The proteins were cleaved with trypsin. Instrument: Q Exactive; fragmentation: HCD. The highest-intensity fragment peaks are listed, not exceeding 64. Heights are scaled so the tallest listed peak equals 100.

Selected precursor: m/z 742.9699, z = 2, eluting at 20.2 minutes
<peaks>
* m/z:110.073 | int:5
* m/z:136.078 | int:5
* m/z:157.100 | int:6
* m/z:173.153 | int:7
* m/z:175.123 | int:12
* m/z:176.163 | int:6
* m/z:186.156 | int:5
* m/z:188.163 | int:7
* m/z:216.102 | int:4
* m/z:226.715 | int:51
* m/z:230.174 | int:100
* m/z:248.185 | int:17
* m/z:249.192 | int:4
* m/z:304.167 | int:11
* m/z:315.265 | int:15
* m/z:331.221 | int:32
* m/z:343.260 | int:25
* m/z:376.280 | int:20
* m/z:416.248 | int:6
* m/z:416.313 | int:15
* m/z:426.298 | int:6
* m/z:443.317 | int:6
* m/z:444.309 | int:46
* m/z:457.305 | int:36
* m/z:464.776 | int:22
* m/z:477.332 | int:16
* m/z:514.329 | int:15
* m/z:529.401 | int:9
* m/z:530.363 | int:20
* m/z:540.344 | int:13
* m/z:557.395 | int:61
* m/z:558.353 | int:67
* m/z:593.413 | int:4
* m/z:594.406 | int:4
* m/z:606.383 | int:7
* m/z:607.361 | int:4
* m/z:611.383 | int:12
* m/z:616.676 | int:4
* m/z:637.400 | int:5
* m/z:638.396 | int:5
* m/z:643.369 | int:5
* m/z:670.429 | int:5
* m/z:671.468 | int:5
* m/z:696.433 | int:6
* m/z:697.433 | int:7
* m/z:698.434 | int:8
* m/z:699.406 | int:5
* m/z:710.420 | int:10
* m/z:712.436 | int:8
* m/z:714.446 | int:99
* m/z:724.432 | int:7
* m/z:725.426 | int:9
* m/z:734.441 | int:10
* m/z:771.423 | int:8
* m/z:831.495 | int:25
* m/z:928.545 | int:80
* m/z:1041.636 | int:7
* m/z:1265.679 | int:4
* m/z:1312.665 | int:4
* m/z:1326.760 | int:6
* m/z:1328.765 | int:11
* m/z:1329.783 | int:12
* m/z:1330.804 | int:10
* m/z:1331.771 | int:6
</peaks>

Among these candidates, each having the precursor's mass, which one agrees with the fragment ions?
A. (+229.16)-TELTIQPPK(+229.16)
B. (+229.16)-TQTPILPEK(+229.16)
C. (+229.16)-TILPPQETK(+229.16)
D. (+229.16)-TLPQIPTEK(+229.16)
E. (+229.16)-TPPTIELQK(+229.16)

Choice C, (+229.16)-TILPPQETK(+229.16). The number of matched b and y ions is 3 for A, 2 for B, 12 for C, 5 for D and 2 for E.

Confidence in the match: 99%
Assignments: whole tag (230.174); b1+ (331.221); y1+ (376.280); y5++ (416.248); a2+ (416.313); b2-H2O+ (426.298); b2+ (444.309); y6++ (464.776); y2+ (477.332); a3+ (529.401); b3+ (557.395); y3+ (606.383); y4+ (734.441); y5+ (831.495); y6+ (928.545); y7+ (1041.636)